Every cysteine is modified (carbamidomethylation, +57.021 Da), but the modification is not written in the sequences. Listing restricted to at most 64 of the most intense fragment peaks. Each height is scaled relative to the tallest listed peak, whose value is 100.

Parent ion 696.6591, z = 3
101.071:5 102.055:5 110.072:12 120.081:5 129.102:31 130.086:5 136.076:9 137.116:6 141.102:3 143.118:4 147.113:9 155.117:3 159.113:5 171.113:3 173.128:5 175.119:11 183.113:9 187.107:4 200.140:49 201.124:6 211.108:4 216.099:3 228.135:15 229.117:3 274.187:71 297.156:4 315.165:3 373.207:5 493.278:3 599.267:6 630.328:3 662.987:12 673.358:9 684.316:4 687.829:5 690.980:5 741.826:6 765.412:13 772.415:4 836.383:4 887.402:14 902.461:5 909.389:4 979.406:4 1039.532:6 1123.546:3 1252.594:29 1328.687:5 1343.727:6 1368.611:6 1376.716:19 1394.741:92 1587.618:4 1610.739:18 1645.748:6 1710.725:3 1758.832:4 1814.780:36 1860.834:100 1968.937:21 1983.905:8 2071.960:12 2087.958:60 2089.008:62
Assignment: NISYKDDERYEQASDVR
Confidence: high
Chemical formula: C87H134N26O34
Calculated monoisotopic mass: 2086.9556 Da
Error: -0.1 ppm
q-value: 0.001
Species: Gallus gallus
Observed mass: 2086.955 Da
Residues whose order the peaks leave open: N1-I2, R9-D15
Assigned peaks:
* 101.071 = Q immonium
* 102.055 = E immonium
* 136.076 = Y immonium
* 173.128 = int IS-CO
* 175.119 = y1
* 183.113 = int IS-H2O
* 200.140 = a2
* 201.124 = int IS
* 211.108 = b2-NH3
* 228.135 = b2
* 274.187 = y2
* 297.156 = b3-H2O
* 315.165 = b3
* 684.316 = y11++
* 690.980 = precursor-NH3+++
* 741.826 = y12++
* 836.383 = b7
* 887.402 = y14++
* 1123.546 = y9
* 1252.594 = y10
* 1610.739 = y13
* 1814.780 = b15
* 1860.834 = y15
* 2087.958 = precursor

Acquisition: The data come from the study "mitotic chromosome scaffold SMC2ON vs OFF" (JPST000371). Origin (species): Gallus gallus. Experimental condition: material: mitotic chromosome scaffold; silac mix: SMC2 on versus SMC2 off. Digest: trypsin. Acquired on LTQ Orbitrap Velos.